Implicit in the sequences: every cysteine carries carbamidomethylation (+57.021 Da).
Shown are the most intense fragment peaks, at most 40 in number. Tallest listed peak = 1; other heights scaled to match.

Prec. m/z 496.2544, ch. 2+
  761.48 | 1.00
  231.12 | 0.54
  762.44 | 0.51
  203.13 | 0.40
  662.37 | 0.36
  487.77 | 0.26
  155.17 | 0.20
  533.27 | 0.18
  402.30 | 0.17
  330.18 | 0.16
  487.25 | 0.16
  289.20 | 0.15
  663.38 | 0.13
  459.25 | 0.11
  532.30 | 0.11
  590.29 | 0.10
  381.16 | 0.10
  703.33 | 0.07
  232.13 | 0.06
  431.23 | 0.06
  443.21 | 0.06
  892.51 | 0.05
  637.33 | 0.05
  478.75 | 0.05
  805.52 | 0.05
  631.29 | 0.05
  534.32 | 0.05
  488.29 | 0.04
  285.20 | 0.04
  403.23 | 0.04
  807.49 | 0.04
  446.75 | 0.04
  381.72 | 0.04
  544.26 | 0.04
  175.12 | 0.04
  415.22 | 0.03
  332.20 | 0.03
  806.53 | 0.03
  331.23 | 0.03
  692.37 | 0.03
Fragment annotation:
175.12  y1 +R
289.20  y2 +N
402.30  y3 +I
533.27  y4 +M
662.37  y5 +E
761.48  y6 +V
381.16  y6++
892.51  y7 +M
446.75  y7++
231.12  b2 +VM
330.18  b3 +V
459.25  b4 +E
590.29  b5 +M
703.33  b6 +I
203.13  a2
431.23  a4
487.25  parent-H2O++
403.23  y3 isotope
534.32  y4 isotope
663.38  y5 isotope
762.44  y6 isotope
Top candidate: VMVEMINR
Assignment confidence: 0.99
PTMs: none; Chemical formula: C41H74N12O12S2; Calculated monoisotopic mass: 990.4991 Da; Precursor error: -4.8 ppm; Matched intensity: 78%; Protein's organism: Prymnesium parvum; Order not shown by the fragments: none

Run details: This sample is of Prymnesium parvum origin. Conditions of this sample: strain: 12B1; material: lyophilized cell pellet; extract: tryptic peptides (urea/SDS lysate). The sample was digested using trypsin. The measurements used Orbitrap Fusion as the mass spectrometer and CID for fragmentation. Expect fragment mass errors of up to 0.5 m/z.